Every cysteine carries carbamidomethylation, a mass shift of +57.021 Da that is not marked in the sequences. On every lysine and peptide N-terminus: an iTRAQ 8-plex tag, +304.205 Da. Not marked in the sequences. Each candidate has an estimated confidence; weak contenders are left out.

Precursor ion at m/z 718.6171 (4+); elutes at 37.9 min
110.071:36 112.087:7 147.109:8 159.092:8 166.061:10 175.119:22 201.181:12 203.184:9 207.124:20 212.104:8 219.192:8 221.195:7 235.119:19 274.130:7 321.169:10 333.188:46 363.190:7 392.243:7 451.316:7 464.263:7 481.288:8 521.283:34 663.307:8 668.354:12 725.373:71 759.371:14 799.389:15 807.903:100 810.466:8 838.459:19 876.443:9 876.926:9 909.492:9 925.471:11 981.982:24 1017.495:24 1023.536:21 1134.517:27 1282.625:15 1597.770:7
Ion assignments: y15++ (807.903), b4 (725.373), y3 (333.188), imm H (110.071), b2 (521.283), y10 (1134.517), y20++ (1017.495), y19++ (981.982), y1 (175.119), b8 (1023.536), int(PH-CO) (207.124), int(PH) (235.119), b5 (838.459), y15-NH3++ (799.389), y14++ (759.371), b3 (668.354), y16++ (876.443), b6 (909.492), y6 (663.307), int(PGGLR) (481.288), int(GGP) (212.104), imm W (159.092), a5 (810.466), imm R-NH3 (112.087), b1 (392.243), y15-NH3 (1597.770)
Call: SEFGIAGGPHPGGLRPSTWSQDASR
Probability correct: 0.99
Mods: only the fixed ones; Chemical formula: C118[13C]7H191N38[15N]O39; Precursor error: +0.9 ppm; Share of listed intensity explained: 82%; Backbone bonds with an ion: 14 of 24; Observed mass: 2870.439 Da; Order not fixed by the main ion series: G12-R15, P16-W19, S20-D22, A23-S24

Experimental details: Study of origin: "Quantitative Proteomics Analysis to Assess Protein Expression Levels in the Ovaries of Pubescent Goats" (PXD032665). Species: Capra hircus. Experimental condition: strain: Anhui white goat; material: ovary; itraq mix: prepubertal and pubertal ovaries. Enzyme: trypsin. Which instrument? Q Exactive HF.